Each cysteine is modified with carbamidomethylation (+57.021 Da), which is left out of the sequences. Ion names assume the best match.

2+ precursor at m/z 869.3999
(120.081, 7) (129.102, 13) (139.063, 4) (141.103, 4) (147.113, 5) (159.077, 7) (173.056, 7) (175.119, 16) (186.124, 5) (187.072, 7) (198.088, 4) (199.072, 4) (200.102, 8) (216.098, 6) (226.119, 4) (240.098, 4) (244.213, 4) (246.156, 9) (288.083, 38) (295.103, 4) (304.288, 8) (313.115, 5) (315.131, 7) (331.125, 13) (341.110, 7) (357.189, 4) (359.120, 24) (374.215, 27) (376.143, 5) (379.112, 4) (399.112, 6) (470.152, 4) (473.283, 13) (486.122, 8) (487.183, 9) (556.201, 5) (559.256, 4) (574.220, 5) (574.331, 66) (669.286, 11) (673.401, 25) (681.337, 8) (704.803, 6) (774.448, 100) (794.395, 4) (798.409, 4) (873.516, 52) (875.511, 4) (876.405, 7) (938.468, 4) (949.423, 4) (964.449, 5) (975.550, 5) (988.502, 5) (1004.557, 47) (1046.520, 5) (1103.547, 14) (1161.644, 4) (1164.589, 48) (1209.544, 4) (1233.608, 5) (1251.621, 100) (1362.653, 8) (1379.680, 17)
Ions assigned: 175.119: y1 +R, 246.156: y2 +A, 374.215: y3 +Q, 473.283: y4 +V, 574.331: y5 +T, 673.401: y6 +V, 774.448: y7 +T, 873.516: y8 +V, 1004.557: y9 +M, 1164.589: y10 +C, 1251.621: y11 +S, 1379.680: y12 +Q, 173.056: b2 +GD, 288.083: b3 +D, 359.120: b4 +A, 487.183: b5 +Q, 357.189: y3-NH3, 1233.608: y11-H2O, 1362.653: y12-NH3, 681.337: y12-H2O^2+, 341.110: b4-H2O, 470.152: b5-NH3, 556.201: b6-H2O, 331.125: a4, 159.077: int(DA-CO), 187.072: int(DA), 198.088: int(QS-H2O), 200.102: int(AQ), 216.098: int(QS), 315.131: int(DAQ), 379.112: int(SCM)
Peptide: GDDAQSCMVTVTVQAR (almost certain)
Elemental formula: C68H116N22O27S2 | Mass error: +1.8 ppm | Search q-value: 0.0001 | Measured neutral mass: 1736.785 Da | Order not shown by the fragments: G1-D2

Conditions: Source organism: Toxoplasma gondii GT1. Conditions of this sample: material: tachyzoites. The sample was digested using trypsin. The experiment used Q Exactive as its mass spectrometer.